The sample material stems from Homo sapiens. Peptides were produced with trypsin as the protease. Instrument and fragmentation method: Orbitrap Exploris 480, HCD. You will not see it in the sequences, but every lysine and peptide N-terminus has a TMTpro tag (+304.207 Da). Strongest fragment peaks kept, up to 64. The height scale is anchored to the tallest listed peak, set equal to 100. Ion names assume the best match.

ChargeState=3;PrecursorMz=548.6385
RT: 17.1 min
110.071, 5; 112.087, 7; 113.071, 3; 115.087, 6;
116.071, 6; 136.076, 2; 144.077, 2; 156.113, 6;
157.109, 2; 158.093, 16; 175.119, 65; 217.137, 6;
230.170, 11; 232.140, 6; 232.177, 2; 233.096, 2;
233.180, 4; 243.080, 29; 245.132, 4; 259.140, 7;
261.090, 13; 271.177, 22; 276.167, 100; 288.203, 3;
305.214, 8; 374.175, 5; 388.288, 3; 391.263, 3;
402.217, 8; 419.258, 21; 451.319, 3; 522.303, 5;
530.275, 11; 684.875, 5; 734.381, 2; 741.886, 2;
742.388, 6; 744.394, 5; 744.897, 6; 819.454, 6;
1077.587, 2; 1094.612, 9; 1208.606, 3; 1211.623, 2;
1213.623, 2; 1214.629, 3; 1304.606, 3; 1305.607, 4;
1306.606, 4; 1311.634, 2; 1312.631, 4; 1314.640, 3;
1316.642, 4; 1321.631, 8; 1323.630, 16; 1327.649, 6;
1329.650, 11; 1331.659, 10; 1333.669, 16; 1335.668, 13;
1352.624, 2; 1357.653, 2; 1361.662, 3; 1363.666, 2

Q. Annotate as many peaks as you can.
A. 112.09 [imm R-NH3]; 157.11 [y1-H2O+]; 158.09 [y1-NH3+]; 175.12 [y1+]; 259.14 [y2-NH3+]; 276.17 [y2+]; 305.21 [whole tag]; 391.26 [a1+]; 419.26 [b1+]; 522.30 [a2+]; 684.88 [b7++]; 734.38 [b4+]; 819.45 [PSSKD internal]; 1077.59 [y7-NH3+]; 1094.61 [y7+]

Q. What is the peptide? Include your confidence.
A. {"NMPSSKDTR": 0.99}

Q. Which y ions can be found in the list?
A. y1, y2 and y7.